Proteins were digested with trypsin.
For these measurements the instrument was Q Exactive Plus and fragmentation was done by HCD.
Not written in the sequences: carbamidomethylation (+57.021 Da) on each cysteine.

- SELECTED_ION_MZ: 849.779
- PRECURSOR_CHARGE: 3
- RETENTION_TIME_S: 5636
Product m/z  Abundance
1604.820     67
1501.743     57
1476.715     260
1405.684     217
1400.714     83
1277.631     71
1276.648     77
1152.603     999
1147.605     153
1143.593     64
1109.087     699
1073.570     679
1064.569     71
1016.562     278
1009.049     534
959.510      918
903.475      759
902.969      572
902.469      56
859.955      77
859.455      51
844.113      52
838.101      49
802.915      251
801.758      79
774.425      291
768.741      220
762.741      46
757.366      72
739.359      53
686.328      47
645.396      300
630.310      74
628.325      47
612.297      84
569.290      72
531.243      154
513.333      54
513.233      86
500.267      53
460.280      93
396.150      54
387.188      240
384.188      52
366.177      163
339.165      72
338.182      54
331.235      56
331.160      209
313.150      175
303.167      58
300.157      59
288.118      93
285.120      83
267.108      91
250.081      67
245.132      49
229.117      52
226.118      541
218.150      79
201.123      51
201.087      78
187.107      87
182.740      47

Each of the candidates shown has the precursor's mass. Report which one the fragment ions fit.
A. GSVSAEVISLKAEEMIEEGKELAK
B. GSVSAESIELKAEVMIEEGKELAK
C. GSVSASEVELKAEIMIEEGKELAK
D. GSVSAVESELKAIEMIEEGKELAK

Final answer: A, GSVSAEVISLKAEEMIEEGKELAK. Matching the b and y ions to the spectrum gives 24 for A, 15 for B, 13 for C and 16 for D.

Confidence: 99%
Explained peaks:
* 187.107 = SV internal
* 201.087 = AE internal
* 201.123 = y2-NH3
* 218.150 = y2
* 226.118 = b3-H2O
* 229.117 = EV internal
* 245.132 = MI internal
* 288.118 = SAE internal
* 300.157 = AEV internal
* 303.167 = a4
* 313.150 = b4-H2O
* 331.160 = b4
* 331.235 = y3
* 384.188 = b5-H2O
* 387.188 = VSAE internal
* 460.280 = y4
* 500.267 = y9-NH3++
* 513.233 = b6-H2O
* 531.243 = b6
* 612.297 = b7-H2O
* 630.310 = b7
* 645.396 = y6
* 768.741 = y21+++
* 774.425 = y7
* 801.758 = y22+++
* 802.915 = y14++
* 844.113 = parent-NH3+++
* 859.455 = y15++
* 859.955 = y15++ isotope
* 902.969 = y16++
* 903.475 = y8
* 959.510 = y17++
* 1009.049 = y18++
* 1016.562 = y9
* 1064.569 = y19-H2O++
* 1073.570 = y19++
* 1109.087 = y20++
* 1143.593 = y21-H2O++
* 1147.605 = y10
* 1152.603 = y21++
* 1276.648 = y11
* 1400.714 = b14
* 1405.684 = y12
* 1476.715 = y13
* 1604.820 = y14